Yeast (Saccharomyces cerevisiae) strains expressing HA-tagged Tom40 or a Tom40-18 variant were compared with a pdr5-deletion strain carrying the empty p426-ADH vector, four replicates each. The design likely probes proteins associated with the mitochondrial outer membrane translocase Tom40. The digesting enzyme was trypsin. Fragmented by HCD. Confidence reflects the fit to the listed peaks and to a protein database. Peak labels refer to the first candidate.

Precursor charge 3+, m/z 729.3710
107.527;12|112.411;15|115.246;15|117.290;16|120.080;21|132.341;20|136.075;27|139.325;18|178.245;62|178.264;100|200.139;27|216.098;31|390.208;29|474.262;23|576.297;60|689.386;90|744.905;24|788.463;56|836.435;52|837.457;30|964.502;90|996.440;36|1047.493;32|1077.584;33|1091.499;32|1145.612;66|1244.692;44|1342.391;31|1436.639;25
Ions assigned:
  390.208 y3 +NTR
  576.297 y4 +W
  689.386 y5 +I
  836.435 y6 +F
  964.502 y7 +Q
  1077.584 y8 +I
  996.440 b8
  1091.499 b9-H2O
  200.139 a2
  216.098 int. NT
  120.080 imm(F)
  136.075 imm(Y)
Match: QVLDM(ox)TYELIQFIWNTR (0.90)
Formula: C100H152N24O29S; Calculated monoisotopic mass: 2185.0878 Da; Neutral mass: 2185.091 Da; Residues the ladder does not order: Q1-E8, N15-R17